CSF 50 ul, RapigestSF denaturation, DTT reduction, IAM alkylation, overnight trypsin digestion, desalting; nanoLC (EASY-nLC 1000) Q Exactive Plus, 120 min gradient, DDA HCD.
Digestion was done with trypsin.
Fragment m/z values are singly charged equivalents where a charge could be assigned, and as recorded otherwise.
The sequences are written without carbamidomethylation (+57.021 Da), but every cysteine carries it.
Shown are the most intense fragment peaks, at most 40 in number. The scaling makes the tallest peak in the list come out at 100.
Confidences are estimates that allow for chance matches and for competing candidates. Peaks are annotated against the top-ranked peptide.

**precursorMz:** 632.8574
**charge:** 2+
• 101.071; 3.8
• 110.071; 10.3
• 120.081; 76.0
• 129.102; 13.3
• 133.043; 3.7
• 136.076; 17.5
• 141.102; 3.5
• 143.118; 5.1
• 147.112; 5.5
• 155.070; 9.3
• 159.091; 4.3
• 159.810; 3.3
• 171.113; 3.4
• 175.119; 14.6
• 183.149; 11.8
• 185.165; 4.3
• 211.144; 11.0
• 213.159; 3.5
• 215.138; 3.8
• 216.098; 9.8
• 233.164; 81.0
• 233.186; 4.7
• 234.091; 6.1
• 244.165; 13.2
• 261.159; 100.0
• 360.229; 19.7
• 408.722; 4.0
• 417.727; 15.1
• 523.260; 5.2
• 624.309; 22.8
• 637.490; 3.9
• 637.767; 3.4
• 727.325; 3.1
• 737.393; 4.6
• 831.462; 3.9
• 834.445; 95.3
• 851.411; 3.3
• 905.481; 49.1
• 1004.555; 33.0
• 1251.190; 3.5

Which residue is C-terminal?
Arginine (R)

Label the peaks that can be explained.
  120.081 Imm-F
  143.118 internal-VA-CO
  171.113 internal-VA
  175.119 y1
  183.149 internal-PL-CO
  185.165 internal-LV-CO
  211.144 internal-PL
  213.159 internal-LV
  215.138 internal-LT
  233.164 a2
  261.159 b2
  360.229 b3
  408.722 y7-H2O++
  417.727 y7++
  523.260 y4
  624.309 y5
  737.393 y6
  834.445 y7
  905.481 y8
  1004.555 y9

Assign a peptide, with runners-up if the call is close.
#1 FLVAPLTFSNR, probability 99%

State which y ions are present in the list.
y1, y4, y5, y6, y7, y8 and y9.

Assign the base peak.
Ion: b2. m/z: 261.159. Corresponds to the first 2 residues (FL), charge 1+.